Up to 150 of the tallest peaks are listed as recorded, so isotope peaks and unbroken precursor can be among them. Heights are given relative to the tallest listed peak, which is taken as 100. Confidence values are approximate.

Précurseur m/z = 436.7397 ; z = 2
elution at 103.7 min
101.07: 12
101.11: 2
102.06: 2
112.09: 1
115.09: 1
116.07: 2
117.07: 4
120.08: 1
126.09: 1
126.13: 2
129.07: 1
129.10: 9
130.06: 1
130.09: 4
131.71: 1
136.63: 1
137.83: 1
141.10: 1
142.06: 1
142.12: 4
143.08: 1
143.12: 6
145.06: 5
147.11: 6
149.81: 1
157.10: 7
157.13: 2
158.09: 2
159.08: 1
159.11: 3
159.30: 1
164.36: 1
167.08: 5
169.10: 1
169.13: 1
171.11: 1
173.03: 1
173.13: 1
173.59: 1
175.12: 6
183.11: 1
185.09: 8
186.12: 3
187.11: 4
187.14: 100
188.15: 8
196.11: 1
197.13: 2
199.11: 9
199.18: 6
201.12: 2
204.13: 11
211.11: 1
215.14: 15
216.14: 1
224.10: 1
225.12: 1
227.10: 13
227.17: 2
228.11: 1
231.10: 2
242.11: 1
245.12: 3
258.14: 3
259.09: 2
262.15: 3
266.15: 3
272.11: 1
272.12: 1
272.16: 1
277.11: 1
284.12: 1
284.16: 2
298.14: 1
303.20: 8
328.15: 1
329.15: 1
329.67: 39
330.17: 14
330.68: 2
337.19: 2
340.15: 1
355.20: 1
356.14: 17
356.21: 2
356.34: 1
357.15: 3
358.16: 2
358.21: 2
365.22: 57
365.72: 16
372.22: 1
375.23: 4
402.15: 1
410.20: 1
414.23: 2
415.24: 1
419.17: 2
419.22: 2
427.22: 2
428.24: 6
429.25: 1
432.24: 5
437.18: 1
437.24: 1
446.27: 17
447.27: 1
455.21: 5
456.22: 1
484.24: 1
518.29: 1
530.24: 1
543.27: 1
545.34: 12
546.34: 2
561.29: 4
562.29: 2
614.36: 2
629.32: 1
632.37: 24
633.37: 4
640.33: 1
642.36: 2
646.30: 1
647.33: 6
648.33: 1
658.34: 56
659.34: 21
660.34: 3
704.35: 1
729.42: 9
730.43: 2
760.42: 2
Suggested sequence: TLPEEVGK (99%)
Share of listed intensity explained: 56%; Cleavages seen: 6 of 7; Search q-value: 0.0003; Neutral mass: 871.465 Da; Order not shown by the fragments: T1-L2
Annotation: imm(K) = 101.11; imm(E) = 102.06; y1-18 = 129.10; y1-17 = 130.09; y1 = 147.11; internal VG = 157.10; y2-18 = 186.12; y2-17 = 187.11; a2 = 187.14; a2 13C = 188.15; b2-18 = 197.13; internal PE-28 = 199.11; y2 = 204.13; b2 = 215.14; b2 13C = 216.14; internal PE = 227.10; internal PE 13C = 228.11; internal EE-28 = 231.10; internal EE = 259.09; y3 = 303.20; y6^2 = 329.67; y6^2 13C = 330.17; y6^2 13C2 = 330.68; internal EEV-18 = 340.15; internal PEE = 356.14; internal PEE 13C = 357.15; internal EEV = 358.16; y4-18 = 414.23; y4-18 13C = 415.24; y4 = 432.24; internal PEEV = 455.21; internal PEEV 13C = 456.22; y5-18 = 543.27; y5 = 561.29; y5 13C = 562.29; y6-18 = 640.33; y6 = 658.34; y6 13C = 659.34; y6 13C2 = 660.34

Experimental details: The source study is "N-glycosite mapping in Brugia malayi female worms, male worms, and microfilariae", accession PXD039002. Sampled organism(s): Brugia malayi. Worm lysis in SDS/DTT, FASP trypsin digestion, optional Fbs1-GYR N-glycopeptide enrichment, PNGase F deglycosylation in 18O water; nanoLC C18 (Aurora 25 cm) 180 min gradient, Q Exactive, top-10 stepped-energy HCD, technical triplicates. Digestion enzyme: trypsin. The measurements were made on Q Exactive.